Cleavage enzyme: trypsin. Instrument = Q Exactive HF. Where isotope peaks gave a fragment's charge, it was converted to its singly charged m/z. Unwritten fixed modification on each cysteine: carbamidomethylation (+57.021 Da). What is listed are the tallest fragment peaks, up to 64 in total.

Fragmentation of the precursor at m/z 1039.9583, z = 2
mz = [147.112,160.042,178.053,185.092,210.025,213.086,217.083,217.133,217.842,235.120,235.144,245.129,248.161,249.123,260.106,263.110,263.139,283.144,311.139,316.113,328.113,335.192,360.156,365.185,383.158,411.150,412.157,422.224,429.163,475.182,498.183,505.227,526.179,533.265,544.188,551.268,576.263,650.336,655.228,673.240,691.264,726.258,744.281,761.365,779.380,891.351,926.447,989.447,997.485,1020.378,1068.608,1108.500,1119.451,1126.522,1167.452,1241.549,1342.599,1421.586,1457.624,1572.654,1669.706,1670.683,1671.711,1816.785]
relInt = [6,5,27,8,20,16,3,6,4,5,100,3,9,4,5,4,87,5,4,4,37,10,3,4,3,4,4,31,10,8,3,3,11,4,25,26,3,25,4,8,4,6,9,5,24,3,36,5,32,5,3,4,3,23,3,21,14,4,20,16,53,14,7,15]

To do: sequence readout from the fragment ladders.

Given a precursor m/z of 1039.9583 and a charge of 2+, the neutral mass equals 2077.902 Da.

y series, reading in from the C-terminus, initial value water plus a proton (19.018):
y1 147.112: +128.094 = K
y2 248.161: +101.049 = T
y3 335.192: +87.031 = S
y4 422.224: +87.032 = S
y5 551.268: +129.044 = E
y6 650.336: +99.068 = V
y7 779.380: +129.044 = E
y8 926.447: +147.067 = F
y9 997.485: +71.038 = A
y10 1126.522: +129.037 = E
y11 1241.549: +115.027 = D
y12 1342.599: +101.050 = T
y13 1457.624: +115.025 = D
y14 1572.654: +115.030 = D
y15 1669.706: +97.052 = P
y16 1816.785: +147.079 = F
Remainder from the last y ion to MH+: 262.12 = a gap consistent with V + Y

Together the steps give [262.12]FPDDTDEAFEVESSTK, with each open stretch written as its mass.

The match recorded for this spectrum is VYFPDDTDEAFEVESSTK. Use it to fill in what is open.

262.12: VY, 262.132 by calculation
The whole peptide comes to 2077.900 Da, against 2077.902 measured.

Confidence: confident
Matched peaks:
y1: 147.112
y2: 248.161
y3: 335.192
y4: 422.224
y5: 551.268
y6: 650.336
y7: 779.380
y8: 926.447
y9: 997.485
y10: 1126.522
y11: 1241.549
y12: 1342.599
y13: 1457.624
y14: 1572.654
y15: 1669.706
y16: 1816.785
b2: 263.139
y7-H2O: 761.365
b2-H2O: 245.129
a2: 235.144
internal-PD-CO: 185.092
internal-PD: 213.086
internal-DT: 217.083
internal-YF-CO: 283.144
internal-YF: 311.139
internal-DEA: 316.113
internal-PDD: 328.113
internal-FPD: 360.156
internal-PDDT: 429.163
internal-FPDD: 475.182
internal-FEVE: 505.227
internal-PDDTD: 544.188